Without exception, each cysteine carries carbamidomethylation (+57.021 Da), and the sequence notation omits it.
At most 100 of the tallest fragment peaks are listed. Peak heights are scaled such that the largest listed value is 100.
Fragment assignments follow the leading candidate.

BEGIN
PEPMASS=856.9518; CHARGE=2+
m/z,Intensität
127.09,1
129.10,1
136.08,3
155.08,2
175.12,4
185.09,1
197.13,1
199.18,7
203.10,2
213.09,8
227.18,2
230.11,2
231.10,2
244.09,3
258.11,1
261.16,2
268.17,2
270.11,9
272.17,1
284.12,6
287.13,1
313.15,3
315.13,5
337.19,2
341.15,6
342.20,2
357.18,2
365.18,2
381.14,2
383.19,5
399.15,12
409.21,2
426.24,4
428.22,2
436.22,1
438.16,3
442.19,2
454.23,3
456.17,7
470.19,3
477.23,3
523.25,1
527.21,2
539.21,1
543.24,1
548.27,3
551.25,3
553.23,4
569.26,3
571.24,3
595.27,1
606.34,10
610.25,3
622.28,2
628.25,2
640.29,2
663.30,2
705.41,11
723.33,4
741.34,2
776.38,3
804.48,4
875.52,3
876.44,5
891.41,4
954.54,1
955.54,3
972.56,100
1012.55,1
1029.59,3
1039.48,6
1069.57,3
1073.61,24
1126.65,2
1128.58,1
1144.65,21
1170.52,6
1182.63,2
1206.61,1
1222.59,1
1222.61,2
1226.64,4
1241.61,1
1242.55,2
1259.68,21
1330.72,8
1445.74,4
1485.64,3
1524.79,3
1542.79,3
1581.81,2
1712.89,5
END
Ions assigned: 175.12 y1; 606.34 y5; 705.41 y6; 804.48 y7; 875.52 y8; 972.56 y9; 1073.61 y10; 1144.65 y11; 1259.68 y12; 1330.72 y13; 1445.74 y14; 1542.79 y15; 268.17 b3; 383.19 b4; 454.23 b5; 569.26 b6; 640.29 b7; 741.34 b8; 955.54 y9-NH3; 1126.65 y11-H2O; 1524.79 y15-H2O; 1581.81 y16-H2O; 365.18 b4-H2O; 436.22 b5-H2O; 551.25 b6-H2O; 622.28 b7-H2O; 723.33 b8-H2O; 426.24 a5; 127.09 GP-CO internal; 155.08 GP internal; 185.09 PD-CO internal; 213.09 PD internal; 258.11 ADA internal; 270.11 GPD internal; 284.12 PDA internal; 341.15 GPDA internal; 399.15 PDAD internal; 470.19 PDADA internal; 571.24 PDADAT internal
Likeliest peptide: LGPDADATPAVVGFNLR - near certain, 99%
Bond coverage: 12 of 16 | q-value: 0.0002 | Protein match: Kinase inhibitor (SRIMR7_32150, A0ABY3ZAL4) | Position in protein: 144-160 | Organism: Streptomyces rimosus | Neutral mass: 1711.889 Da | Residues whose order the peaks leave open: L1-G2, G13-L16

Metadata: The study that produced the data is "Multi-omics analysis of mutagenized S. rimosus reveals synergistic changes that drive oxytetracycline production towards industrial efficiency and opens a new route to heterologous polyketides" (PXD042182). The sample was sourced from Streptomyces rimosus subsp. rimosus. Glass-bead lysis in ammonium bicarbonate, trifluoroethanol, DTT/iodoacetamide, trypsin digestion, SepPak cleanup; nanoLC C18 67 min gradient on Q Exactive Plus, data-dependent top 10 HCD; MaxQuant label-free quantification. Experimental condition: material: cells. The protease used was trypsin. Fragment peaks have been charge-reduced to 1+ wherever their charge could be determined.